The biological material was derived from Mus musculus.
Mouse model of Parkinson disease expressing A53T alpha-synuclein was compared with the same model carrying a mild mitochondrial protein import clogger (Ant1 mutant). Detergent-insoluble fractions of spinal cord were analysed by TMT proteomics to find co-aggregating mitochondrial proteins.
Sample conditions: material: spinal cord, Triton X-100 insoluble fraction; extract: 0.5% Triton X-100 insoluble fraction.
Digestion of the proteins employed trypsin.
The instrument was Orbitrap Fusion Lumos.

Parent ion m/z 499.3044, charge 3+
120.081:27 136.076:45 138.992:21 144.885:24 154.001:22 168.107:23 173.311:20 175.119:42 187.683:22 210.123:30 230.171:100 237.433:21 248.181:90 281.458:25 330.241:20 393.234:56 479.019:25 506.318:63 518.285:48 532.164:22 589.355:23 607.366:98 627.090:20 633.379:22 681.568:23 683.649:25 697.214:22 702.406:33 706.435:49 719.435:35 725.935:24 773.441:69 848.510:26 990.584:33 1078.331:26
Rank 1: [+229.1629]-YLTVAAIFRGR - high
Mods: a TMT 6/10/11-plex tag on the N-terminus
Elemental formula: C67[13C]4H115N18[15N]O16
Share of listed intensity explained: 59%
Order not shown by the fragments: I7-G10
Interpreted peaks:
120.081 27 immonium F
136.076 45 immonium Y
138.992 21 n/a
144.885 24 n/a
154.001 22 n/a
168.107 23 n/a
173.311 20 n/a
175.119 42 y1
187.683 22 n/a
210.123 30 n/a
230.171 100 whole tag
237.433 21 n/a
248.181 90 n/a
281.458 25 n/a
330.241 20 n/a
393.234 56 b1
479.019 25 n/a
506.318 63 b2
518.285 48 y4-NH3
532.164 22 n/a
589.355 23 b3-H2O
607.366 98 b3
627.090 20 n/a
633.379 22 n/a
681.568 23 n/a
683.649 25 n/a
697.214 22 n/a
702.406 33 y6-NH3
706.435 49 b4
719.435 35 y6
725.935 24 n/a
773.441 69 y7-NH3
848.510 26 b6
990.584 33 y9
1078.331 26 n/a